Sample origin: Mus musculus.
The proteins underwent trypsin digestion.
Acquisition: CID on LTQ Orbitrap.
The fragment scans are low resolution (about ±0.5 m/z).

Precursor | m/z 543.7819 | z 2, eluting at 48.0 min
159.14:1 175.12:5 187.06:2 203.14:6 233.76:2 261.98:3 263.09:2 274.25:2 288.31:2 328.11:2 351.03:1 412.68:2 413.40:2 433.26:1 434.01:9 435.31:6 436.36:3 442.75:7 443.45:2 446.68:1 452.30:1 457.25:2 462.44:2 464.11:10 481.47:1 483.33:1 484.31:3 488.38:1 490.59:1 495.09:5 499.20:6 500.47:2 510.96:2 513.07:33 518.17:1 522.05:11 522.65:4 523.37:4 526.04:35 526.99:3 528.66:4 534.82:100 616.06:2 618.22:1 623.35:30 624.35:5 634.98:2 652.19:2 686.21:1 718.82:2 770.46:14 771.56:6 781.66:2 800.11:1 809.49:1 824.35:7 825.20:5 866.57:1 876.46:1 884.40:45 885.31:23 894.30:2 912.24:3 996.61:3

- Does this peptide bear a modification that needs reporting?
  No, none to report.

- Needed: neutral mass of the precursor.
  It comes to 1085.549 Da, via (m/z − 1.00728) × 2.

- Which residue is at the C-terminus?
  It is arginine (R).

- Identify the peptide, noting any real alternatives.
  TTNFTSFIR
Confidence in the match: very strong, 99%
Not ruled out: none in contention

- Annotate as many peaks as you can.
  - b2, 203.14
- y2, 288.31
- y7-H2O^2, 434.01
- y3, 435.31
- y7^2, 442.75
- b4, 464.11
- prec-H2O^2, 534.82
- y5, 623.35
- b6, 652.19
- y6, 770.46
- y6 M+1, 771.56
- y7, 884.40
- y7 M+1, 885.31

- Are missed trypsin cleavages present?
  No site was missed.